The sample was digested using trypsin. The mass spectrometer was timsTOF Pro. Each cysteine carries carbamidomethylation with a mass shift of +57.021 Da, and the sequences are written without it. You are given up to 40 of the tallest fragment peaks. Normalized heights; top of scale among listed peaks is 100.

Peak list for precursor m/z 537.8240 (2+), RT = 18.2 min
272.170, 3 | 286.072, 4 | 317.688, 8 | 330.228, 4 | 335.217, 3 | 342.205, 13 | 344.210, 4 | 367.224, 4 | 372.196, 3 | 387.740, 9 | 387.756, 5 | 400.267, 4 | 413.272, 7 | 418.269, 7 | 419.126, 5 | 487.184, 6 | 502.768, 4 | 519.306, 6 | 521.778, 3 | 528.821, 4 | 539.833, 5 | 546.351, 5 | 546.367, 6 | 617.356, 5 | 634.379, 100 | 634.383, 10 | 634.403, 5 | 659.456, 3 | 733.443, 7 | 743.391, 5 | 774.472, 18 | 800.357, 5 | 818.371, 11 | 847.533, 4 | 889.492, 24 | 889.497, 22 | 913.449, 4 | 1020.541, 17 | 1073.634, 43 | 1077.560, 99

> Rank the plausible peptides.
IDLVPHKPR
ID confidence: very high, 98%
Also possible: nothing close

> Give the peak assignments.
272.170 y2
400.267 y3
634.379 y5
317.688 y5^2+
733.443 y6
367.224 y6^2+
342.205 b3
617.356 y5-17
528.821 prec-18^2+